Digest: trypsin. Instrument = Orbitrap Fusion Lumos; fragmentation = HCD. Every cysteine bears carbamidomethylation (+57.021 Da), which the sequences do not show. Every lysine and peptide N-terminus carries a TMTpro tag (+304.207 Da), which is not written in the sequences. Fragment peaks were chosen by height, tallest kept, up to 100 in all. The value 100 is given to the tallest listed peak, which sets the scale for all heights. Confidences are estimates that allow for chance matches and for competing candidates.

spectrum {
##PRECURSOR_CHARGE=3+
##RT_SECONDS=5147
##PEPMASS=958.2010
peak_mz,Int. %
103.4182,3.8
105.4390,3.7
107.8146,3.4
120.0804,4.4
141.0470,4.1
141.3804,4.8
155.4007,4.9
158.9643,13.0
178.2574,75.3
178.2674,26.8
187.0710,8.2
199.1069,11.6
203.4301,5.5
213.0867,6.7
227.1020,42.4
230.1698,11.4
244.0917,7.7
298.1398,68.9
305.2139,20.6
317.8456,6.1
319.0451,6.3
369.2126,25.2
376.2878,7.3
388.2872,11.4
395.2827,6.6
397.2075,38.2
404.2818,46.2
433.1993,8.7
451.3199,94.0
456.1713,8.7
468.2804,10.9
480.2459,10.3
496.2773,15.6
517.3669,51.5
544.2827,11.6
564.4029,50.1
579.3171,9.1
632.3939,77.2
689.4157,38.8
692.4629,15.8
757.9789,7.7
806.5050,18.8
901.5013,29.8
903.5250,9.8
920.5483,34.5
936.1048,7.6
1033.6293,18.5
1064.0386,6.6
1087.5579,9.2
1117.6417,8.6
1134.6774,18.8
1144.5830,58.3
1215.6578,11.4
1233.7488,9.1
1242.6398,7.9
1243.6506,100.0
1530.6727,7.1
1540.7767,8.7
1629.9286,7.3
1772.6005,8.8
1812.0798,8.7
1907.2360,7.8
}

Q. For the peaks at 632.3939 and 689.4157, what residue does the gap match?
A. The gap amounts to 57.0218; the matching residue is glycine (G) at residue mass 57.0215.

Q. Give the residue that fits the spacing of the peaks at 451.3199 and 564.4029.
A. With a residue mass of 113.0841, leucine or isoleucine (L/I) matches the gap of 113.0830.

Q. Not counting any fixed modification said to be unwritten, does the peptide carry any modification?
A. Yes, report deamidation on N3.

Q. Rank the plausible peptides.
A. VLN(deam)GPDGEGVPEAVVTLNNQIK
Certainty: 0.99

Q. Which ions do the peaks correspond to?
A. 451.3199 y1, 564.4029 y2, 692.4629 y3, 806.5050 y4, 920.5483 y5, 1033.6293 y6, 1134.6774 y7, 1233.7488 y8, 404.2818 b1, 517.3669 b2, 632.3939 b3, 689.4157 b4, 901.5013 b6, 1087.5579 b8, 1144.5830 b9, 1243.6506 b10, 1540.7767 b13, 903.5250 y5-NH3, 376.2878 a1, 1215.6578 a10, 187.0710 internal GE, 199.1069 internal PE-CO, 213.0867 internal PD, 227.1020 internal PE, 244.0917 internal GEG, 298.1398 internal PEA, 397.2075 internal VPEA, 456.1713 internal PDGEG, 496.2773 internal PEAVV, 305.2139 cleaved tag

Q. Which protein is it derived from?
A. BOS complex subunit NOMO1 (Nomo1, Q6GQT9), residues 327 to 348.